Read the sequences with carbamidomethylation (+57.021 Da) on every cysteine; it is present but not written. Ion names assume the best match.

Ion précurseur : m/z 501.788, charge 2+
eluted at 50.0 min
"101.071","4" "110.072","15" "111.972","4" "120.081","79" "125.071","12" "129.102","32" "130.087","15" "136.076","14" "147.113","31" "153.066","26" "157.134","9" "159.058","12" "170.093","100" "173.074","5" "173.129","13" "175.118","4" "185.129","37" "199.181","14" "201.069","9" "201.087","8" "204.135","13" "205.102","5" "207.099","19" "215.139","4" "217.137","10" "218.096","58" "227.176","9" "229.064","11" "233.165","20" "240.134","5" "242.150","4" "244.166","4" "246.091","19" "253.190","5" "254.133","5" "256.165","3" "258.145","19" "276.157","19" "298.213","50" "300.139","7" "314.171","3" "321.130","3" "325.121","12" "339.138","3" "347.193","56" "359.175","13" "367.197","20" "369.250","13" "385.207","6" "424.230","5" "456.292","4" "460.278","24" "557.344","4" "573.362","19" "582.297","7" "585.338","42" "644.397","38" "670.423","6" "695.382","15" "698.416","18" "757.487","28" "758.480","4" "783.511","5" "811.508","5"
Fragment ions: y1-H2O+ = 129.102; y1-NH3+ = 130.087; y1+ = 147.113; a2+ = 218.096; b2-NH3+ = 229.064; b2+ = 246.091; y2-H2O+ = 258.145; y2+ = 276.157; int. LAL = 298.213; int. IAE = 314.171; y3+ = 347.193; b3+ = 359.175; int. ALIA = 369.250; y4+ = 460.278; y5+ = 573.362; y6+ = 644.397; y7+ = 757.487
Best candidate: NMLALIAEK
P(correct): 99%
Monoisotopic mass: 1001.5580 Da
Backbone bonds with an ion: 7 of 8
Observed mass: 1001.561 Da
Order not shown by the fragments: N1-M2

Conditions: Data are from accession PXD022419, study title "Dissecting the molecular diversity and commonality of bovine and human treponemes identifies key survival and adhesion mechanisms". Digestion: trypsin. The instrument used was Q Exactive.